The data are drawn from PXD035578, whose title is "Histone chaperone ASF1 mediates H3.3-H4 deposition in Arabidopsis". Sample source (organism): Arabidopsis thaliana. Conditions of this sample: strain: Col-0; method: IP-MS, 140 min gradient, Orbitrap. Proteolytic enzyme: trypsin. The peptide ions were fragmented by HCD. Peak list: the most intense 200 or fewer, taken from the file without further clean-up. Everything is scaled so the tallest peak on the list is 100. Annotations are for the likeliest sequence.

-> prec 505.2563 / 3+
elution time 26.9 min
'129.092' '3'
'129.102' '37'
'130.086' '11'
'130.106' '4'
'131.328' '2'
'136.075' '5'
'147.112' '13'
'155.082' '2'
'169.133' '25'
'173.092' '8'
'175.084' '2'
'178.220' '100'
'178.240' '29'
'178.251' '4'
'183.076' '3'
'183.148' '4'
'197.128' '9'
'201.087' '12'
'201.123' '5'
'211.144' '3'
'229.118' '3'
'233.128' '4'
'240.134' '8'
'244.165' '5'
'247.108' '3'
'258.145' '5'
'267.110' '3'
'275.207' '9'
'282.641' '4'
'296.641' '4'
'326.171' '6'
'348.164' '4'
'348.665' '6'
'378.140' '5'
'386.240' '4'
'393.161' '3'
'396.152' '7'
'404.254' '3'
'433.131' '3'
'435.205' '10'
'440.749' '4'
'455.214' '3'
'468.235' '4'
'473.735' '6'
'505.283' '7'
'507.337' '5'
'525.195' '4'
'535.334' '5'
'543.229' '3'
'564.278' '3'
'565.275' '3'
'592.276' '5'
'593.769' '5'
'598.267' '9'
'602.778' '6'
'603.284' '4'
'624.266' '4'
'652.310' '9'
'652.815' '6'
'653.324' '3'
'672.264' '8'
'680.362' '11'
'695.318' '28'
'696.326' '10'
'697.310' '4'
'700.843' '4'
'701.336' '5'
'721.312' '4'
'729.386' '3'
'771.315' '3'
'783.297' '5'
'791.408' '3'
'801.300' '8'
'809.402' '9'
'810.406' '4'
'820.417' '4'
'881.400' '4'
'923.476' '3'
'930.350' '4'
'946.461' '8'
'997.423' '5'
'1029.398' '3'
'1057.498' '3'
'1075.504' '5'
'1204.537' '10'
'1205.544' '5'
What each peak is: y1 at 147.112, y2 at 275.207, y3 at 404.254, y5 at 680.362, y6 at 809.402, y7 at 946.461, y7^2 at 473.735, y8 at 1075.504, y9 at 1204.537, y9^2 at 602.778, y10^2 at 652.310, y11^2 at 700.843, b2 at 211.144, y1-18 at 129.102, y1-17 at 130.086, y3-18 at 386.240, y4-18^2 at 258.145, y8-18 at 1057.498, y9-18^2 at 593.769, a2 at 183.148, PVE internal at 326.171, EEH-18 internal at 378.140, EEH internal at 396.152, PVEE internal at 455.214, EEHE internal at 525.195, PVEEH internal at 592.276, PVEEHE internal at 721.312, y1-18+i at 130.106, y9^2+i at 603.284, y10^2+i at 652.815, y6+i at 810.406, y9+i at 1205.544
Proposed peptide: IPVEEHEFEEKK
Probability: 99%
Modified residues: none; Molecular formula: C68H104N16O23; Monoisotopic mass: 1512.7460 Da; Mass error: +0.7 ppm; Neutral mass: 1512.747 Da; Order not fixed by the main ion series: F8-E9